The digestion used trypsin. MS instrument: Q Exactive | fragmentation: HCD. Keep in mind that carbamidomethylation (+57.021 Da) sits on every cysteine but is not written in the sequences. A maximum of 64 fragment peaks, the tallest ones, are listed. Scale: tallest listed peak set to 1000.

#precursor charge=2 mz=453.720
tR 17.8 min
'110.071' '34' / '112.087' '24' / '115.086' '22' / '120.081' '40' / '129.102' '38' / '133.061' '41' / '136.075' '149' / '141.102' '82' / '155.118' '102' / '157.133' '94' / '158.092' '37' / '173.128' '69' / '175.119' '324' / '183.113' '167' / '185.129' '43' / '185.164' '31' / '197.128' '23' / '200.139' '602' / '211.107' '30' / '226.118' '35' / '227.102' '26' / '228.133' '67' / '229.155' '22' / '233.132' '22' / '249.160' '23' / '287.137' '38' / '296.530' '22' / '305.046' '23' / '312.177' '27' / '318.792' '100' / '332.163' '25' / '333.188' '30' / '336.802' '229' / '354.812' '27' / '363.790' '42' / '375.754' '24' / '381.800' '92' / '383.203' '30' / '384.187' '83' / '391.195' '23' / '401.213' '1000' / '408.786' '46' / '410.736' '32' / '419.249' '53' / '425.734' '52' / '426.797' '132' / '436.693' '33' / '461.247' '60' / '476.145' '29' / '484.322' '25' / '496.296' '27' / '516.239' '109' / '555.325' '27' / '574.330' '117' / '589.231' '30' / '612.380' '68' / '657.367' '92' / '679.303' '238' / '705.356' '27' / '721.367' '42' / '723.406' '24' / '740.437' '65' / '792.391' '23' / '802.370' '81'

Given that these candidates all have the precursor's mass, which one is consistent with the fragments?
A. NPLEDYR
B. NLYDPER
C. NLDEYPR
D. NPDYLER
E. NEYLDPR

Option: B; peptide: NLYDPER. Count of matched b and y ions: 2 for A, 7 for B, 4 for C, 2 for D and 2 for E.

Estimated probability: 99%
Interpreted peaks: immonium R-NH3 = 112.09; immonium Y = 136.08; y1-NH3 = 158.09; y1 = 175.12; a2 = 200.14; b2-NH3 = 211.11; internal-PE = 227.10; b2 = 228.13; y2-NH3 = 287.14; y3-H2O = 383.20; y3-NH3 = 384.19; b3 = 391.20; y3 = 401.21; y4 = 516.24; y5 = 679.30; y6 = 792.39